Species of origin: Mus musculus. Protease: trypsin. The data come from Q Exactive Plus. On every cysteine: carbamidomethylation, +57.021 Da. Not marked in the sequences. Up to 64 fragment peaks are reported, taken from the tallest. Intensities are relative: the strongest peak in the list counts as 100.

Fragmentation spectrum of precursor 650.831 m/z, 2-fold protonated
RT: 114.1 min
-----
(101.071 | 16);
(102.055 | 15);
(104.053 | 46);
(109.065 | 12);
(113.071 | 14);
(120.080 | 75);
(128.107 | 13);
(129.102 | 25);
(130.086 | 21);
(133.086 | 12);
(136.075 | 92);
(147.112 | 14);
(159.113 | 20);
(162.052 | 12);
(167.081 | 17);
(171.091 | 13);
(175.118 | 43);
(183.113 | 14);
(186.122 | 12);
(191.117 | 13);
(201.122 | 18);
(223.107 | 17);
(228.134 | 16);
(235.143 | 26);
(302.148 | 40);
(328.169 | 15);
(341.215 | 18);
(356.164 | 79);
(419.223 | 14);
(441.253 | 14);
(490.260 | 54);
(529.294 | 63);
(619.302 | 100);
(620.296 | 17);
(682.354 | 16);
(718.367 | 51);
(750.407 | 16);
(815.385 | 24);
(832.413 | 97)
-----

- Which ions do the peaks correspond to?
  147.112 is y1+ | 419.223 is y4+ | 490.260 is y5+ | 619.302 is y6+ | 718.367 is y7+ | 832.413 is y8+ | 356.164 is b3+ | 682.354 is b6+ | 129.102 is y1-H2O+ | 130.086 is y1-NH3+ | 201.122 is y2-NH3+ | 815.385 is y8-NH3+ | 328.169 is a3+ | 228.134 is int LN | 341.215 is int LLN | 101.071 is imm Q | 102.055 is imm E | 104.053 is imm M

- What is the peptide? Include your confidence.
  [Gln->pyro-Glu]-QMLLNVEANSAK
Certainty: 0.99
Alternatives: none

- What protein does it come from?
  Fibronectin type III and SPRY domain-containing protein 1 (Fsd1, Q7TPM6), residues 31 to 42.

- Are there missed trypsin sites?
  No missed cleavages.

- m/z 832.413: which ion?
  m/z 832.413, ion y8+, the last 8 residues (NVEANSAK), charge 1+.